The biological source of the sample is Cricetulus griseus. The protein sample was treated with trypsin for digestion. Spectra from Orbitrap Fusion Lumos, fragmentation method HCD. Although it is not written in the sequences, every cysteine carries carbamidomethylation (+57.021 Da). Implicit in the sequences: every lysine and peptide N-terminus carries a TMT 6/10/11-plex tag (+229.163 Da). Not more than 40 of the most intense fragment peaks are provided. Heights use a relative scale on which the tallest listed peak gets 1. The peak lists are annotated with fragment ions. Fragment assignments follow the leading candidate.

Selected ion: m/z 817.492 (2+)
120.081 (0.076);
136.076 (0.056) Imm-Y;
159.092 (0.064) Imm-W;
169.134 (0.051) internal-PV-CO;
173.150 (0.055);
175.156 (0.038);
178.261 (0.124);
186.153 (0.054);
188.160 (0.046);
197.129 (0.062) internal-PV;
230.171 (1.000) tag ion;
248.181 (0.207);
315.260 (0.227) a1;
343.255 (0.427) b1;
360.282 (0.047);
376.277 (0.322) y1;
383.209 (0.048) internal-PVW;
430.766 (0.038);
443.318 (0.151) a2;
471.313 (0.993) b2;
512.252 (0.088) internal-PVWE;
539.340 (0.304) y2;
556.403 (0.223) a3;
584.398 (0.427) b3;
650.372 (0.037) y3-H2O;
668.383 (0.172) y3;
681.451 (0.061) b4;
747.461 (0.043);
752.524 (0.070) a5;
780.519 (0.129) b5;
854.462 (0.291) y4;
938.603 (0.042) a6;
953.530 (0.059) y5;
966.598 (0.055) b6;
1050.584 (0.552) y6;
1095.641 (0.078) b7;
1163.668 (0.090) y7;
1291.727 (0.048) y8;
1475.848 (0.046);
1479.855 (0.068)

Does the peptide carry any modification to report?
Nope.

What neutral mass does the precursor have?
1632.969 Da, obtained as 2 × (m/z − 1.00728).

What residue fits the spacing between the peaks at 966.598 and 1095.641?
Subtraction gives 129.043, which matches the residue mass of glutamate (E) (129.043).

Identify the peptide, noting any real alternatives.
LQLPVWEYK
Chance of being right: 99%